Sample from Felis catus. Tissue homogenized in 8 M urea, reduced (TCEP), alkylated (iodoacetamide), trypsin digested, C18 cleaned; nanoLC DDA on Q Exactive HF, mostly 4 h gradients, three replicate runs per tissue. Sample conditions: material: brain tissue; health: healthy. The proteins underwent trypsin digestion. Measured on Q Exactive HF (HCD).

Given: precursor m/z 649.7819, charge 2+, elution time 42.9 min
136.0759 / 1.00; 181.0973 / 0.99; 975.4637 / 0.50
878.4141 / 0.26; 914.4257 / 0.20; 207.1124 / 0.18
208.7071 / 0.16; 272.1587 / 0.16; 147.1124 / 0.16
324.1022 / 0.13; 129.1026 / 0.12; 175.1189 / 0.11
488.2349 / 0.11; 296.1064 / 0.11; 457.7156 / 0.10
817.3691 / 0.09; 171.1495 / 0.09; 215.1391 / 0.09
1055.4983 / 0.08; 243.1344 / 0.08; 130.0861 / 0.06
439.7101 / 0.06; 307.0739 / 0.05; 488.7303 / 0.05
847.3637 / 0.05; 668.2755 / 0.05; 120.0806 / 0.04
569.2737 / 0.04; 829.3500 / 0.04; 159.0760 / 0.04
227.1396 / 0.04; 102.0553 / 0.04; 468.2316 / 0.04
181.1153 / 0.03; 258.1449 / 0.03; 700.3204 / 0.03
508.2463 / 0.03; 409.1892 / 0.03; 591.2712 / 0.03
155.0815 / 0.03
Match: YC[Carbamidomethyl]PPLC[Carbamidomethyl]TMEK
Confidence in the match: 99%
Molecular formula: C55H87N13O17S3
Monoisotopic mass: 1297.5505 Da
Precursor error: -1.0 ppm
Taxon: Felis catus
Observed mass: 1297.549 Da
What each peak is:
| m/z | ion |
|---|---|
| 147.1124 | y1 |
| 508.2463 | y4 |
| 668.2755 | y5 |
| 878.4141 | y7 |
| 439.7101 | y7 2+ |
| 975.4637 | y8 |
| 488.2349 | y8 2+ |
| 324.1022 | b2 |
| 129.1026 | y1-H2O |
| 130.0861 | y1-NH3 |
| 258.1449 | y2-H2O |
| 296.1064 | a2 |
| 468.2316 | int C[Carbamidomethyl]PPL |
| 569.2737 | int PPLC[Carbamidomethyl]T |
| 700.3204 | int PPLC[Carbamidomethyl]TM |
| 102.0553 | immonium E |
| 136.0759 | immonium Y |